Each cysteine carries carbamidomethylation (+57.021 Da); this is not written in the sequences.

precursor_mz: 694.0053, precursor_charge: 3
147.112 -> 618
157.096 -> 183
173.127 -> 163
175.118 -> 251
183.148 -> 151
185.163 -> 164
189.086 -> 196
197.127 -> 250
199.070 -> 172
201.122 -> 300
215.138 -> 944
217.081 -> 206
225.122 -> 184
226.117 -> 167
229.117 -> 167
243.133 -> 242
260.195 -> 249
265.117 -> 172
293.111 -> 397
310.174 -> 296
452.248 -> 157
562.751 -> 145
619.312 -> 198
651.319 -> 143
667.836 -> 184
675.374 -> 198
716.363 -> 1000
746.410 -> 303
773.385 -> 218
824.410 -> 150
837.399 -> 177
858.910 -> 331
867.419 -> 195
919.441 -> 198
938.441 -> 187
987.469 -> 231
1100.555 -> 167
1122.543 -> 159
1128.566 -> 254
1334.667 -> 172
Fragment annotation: y1 (147.112), y2 (310.174), y4 (452.248), y8 (824.410), y9 (987.469), y10 (1100.555), y11++ (619.312), y12 (1334.667), y12++ (667.836), y13++ (716.363), y14++ (773.385), y16++ (919.441), b2 (243.133), b2-H2O (225.122), a2 (215.138), int. YE-CO (265.117), int. YE (293.111)
Possible sequences:
- ELYENPPHLYAVSDAAYK - 0.99
Modified residues: none
Chemical formula: C96H138N22O30
Precursor error: -0.4 ppm
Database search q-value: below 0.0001
From protein: Myosin IG (MYO1G, A0A671U6V0)
Residues: 70-87
Observed mass: 2078.994 Da
Order taken from the database: E1-L2, Y3-E4, A11-D14

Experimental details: Taxonomy: Sparus aurata. The enzyme used for digestion was trypsin. The data come from Q Exactive.